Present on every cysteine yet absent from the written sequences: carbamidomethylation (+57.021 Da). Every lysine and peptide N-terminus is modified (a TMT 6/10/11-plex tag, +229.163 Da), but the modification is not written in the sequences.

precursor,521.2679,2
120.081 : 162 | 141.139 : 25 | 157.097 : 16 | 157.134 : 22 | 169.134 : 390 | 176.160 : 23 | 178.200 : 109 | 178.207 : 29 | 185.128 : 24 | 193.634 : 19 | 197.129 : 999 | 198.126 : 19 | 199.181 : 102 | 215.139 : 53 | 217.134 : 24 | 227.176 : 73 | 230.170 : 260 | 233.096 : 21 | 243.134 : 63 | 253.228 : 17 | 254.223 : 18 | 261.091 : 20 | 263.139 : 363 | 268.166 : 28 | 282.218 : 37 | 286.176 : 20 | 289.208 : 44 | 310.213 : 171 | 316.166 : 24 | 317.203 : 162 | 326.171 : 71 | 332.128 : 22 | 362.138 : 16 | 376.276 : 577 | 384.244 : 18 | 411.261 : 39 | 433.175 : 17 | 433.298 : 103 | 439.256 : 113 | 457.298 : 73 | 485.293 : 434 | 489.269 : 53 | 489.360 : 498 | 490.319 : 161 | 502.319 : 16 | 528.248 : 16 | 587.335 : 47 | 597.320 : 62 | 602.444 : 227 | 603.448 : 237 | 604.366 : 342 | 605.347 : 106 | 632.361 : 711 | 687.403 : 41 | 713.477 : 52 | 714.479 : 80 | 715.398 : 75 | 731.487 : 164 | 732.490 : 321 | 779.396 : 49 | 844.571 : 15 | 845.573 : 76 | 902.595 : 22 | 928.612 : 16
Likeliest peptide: SPAFM(+15.99)PF
Est. probability: 0.90
Theoretical neutral mass: 1040.5204 Da
Explained intensity: 34%
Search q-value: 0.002
Protein: Cytochrome P450 2F2 (Cyp2f2, P33267)
Residues: 423-429
Measured neutral mass: 1040.521 Da
Specificity: one end was not made by the enzyme
Assignments: 120.081: imm(F), 230.170: tag ion, 263.139: y(2)+, 289.208: a(1)+, 316.166: int(PAF), 317.203: b(1)+, 457.298: a(3)+, 485.293: b(3)+, 489.269: precursor-CH4SO++, 604.366: a(4)+, 632.361: b(4)+, 715.398: b(5)-CH4SO+, 779.396: b(5)+

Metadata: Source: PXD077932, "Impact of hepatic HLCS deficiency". The biological material was derived from Mus musculus. Conditions of this sample: run type: fraction series; material: liver; genotype: Hlcs floxed; time: 24 h fasted; tmt mix: eGFP-injected control and iCre-injected Hlcs liver knockout; fraction: 4. The digest was prepared with trypsin. The mass spectrometer used was Orbitrap Fusion Lumos, with HCD as the fragmentation method.